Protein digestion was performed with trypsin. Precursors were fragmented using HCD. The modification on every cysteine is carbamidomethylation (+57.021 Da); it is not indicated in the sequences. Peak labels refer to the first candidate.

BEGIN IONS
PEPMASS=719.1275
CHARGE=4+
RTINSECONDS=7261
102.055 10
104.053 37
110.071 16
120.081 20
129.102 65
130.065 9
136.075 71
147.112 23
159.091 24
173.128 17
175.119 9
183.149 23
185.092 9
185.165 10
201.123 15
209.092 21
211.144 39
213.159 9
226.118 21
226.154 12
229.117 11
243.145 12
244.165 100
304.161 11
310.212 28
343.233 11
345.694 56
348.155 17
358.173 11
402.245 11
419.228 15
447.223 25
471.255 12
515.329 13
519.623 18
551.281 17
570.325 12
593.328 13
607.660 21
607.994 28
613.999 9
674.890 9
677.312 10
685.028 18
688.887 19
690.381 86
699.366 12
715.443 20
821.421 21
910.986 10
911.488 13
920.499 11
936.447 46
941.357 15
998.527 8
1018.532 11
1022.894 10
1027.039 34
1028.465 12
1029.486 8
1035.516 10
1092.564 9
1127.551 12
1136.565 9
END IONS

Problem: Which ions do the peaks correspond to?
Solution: y1 at 147.112, y2 at 244.165, y3 at 343.233, y5 at 593.328, y6 at 690.381, y6^2 at 345.694, y7 at 821.421, y8 at 936.447, y9 at 1035.516, y10 at 1136.565, b2 at 243.145, b3 at 358.173, b4 at 471.255, b5 at 570.325, b6 at 699.366, b8 at 998.527, b11^2 at 688.887, b17^2 at 1027.039, b17^3 at 685.028, b18^2 at 1092.564, y1-H2O at 129.102, y2-H2O at 226.154, b2-NH3 at 226.118, b15-H2O^2 at 910.986, b17-NH3^2 at 1018.532, int. TV-CO at 173.128, int. PS at 185.092, int. LV-CO at 185.165, int. TV at 201.123, int. LV at 213.159, int. DL at 229.117, int. PSY at 348.155, int. PSYV at 447.223, int. PTYTVD at 677.312, imm. E at 102.055, imm. M at 104.053, imm. H at 110.071, imm. Y at 136.075, imm. W at 159.091, b15-H2O^2 M+1 at 911.488

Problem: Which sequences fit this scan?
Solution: {"NKDLVEWLKLHPTYTVDMPSYVPK": 0.99}